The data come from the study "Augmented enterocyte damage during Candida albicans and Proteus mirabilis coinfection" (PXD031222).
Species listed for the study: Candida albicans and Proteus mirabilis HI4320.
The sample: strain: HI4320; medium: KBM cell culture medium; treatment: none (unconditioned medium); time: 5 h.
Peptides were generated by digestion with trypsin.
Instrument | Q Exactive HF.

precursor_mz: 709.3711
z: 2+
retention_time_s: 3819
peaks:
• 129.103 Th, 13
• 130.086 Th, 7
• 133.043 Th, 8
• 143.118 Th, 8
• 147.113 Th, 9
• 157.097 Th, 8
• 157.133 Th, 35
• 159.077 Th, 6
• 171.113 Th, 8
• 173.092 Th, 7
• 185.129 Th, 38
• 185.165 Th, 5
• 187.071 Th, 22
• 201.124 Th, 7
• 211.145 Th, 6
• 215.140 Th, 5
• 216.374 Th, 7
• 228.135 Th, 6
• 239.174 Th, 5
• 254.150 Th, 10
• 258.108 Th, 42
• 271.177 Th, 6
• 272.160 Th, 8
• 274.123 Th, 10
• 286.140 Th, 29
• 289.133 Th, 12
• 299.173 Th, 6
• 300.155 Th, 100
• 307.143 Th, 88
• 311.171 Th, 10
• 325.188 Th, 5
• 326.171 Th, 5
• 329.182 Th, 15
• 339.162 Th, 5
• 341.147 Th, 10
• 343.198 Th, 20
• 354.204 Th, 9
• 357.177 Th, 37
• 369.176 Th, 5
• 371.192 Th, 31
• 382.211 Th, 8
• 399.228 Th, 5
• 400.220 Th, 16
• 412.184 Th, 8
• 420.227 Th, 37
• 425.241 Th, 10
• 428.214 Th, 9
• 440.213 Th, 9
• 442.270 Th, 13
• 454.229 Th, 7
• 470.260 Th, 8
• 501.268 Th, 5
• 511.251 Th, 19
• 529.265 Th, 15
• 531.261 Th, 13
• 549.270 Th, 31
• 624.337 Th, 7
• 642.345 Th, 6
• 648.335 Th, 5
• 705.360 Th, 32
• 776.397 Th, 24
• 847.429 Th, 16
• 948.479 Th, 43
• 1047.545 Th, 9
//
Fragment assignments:
y1 147.113
y2 307.143
y3 420.227
y4 549.270
y5 648.335
y6 705.360
y7 776.397
y8 847.429
y9 948.479
y10 1047.545
b2 185.129
b3 300.155
b4 371.192
b5 470.260
b7 642.345
y1-H2O 129.103
y1-NH3 130.086
y2-H2O 289.133
y4-H2O 531.261
b7-H2O 624.337
a2 157.133
a3 272.160
a4 343.198
AV-CO internal 143.118
GV internal 157.097
AD-CO internal 159.077
AV internal 171.113
TA internal 173.092
AD internal 187.071
VT internal 201.124
AGV internal 228.135
ADA internal 258.108
IC(cam) internal 274.123
DAV internal 286.140
AAGV internal 299.173
ADAV internal 357.177
imm C(cam) 133.043
Peptide: IADAVTAAGVEIC(cam)K - very high, 99%
Chemical formula: C60H104N16O21S
Monoisotopic mass: 1416.7283 Da
Precursor mass error: -0.4 ppm
Bond coverage: 12 of 13
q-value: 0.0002
Organism: Proteus mirabilis
Measured neutral mass: 1416.728 Da
Specificity: one end was not made by the enzyme
Residues the ladder does not order: I1-A2